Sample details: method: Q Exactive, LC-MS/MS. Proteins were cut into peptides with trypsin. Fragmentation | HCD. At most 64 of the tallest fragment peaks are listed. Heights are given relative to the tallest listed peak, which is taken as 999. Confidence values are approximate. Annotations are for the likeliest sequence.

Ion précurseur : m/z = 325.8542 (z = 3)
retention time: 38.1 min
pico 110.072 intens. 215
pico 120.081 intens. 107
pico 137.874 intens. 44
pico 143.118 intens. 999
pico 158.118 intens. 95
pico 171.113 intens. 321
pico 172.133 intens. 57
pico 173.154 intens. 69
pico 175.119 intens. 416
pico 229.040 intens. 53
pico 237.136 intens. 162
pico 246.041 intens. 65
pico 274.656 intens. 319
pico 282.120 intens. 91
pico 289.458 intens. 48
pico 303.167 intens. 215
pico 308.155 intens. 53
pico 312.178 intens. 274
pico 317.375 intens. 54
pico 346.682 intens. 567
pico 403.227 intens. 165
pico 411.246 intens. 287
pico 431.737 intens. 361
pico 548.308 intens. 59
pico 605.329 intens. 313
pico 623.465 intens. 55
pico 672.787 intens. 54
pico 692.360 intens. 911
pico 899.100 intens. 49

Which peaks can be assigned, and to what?
175.119 y1 +R | 312.178 y2 +H | 411.246 y3 +V | 548.308 y4 +H | 274.656 y4++ | 605.329 y5 +G | 303.167 y5++ | 692.360 y6 +S | 346.682 y6++ | 403.227 y7++ +I | 431.737 y8++ +G | 171.113 b2 +LG | 143.118 a2 | 237.136 internal-HV | 282.120 internal-SGH | 110.072 immonium H

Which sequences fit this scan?
LGISGHVHR [firm, 99%]

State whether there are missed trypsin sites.
Count: 0.

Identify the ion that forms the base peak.
mz=143.118; ion=a2; description=the first 2 residues (LG), charge 1+, minus CO